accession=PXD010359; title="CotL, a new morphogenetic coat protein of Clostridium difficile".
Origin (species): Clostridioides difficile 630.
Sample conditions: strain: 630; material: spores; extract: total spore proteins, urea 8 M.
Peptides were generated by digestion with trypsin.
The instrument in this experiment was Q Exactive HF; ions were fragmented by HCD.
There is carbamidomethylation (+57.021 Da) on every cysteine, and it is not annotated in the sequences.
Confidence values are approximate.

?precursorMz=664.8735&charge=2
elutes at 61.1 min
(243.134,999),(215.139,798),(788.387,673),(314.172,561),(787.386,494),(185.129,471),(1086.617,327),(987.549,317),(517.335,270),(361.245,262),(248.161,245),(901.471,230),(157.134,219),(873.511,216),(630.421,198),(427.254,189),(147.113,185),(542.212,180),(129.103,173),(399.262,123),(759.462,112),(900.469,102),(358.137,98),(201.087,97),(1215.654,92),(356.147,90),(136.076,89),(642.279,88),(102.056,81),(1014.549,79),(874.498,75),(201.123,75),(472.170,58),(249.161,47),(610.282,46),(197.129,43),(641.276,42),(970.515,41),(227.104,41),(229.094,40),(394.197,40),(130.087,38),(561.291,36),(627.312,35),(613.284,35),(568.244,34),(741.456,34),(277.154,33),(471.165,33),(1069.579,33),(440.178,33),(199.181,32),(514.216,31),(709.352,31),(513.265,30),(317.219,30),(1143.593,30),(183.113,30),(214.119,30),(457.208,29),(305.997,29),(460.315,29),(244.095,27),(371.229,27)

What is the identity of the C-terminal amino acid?
Lysine [K].

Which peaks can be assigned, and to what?
102.056: immonium E
129.103: y1-H2O
130.087: y1-NH3
147.113: y1
214.119: int(VN)
215.139: a2
229.094: int(NN)
243.134: b2
244.095: int(NE)
248.161: y2
358.137: int(NNE)
361.245: y3
371.229: y7-H2O(2+)
457.208: int(EVNN)
460.315: y4
517.335: y5
630.421: y6
741.456: y7-H2O
759.462: y7
873.511: y8
970.515: y9-NH3
987.549: y9
1086.617: y10
1215.654: y11

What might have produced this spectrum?
1. IEVNNELGVITK, probability 99%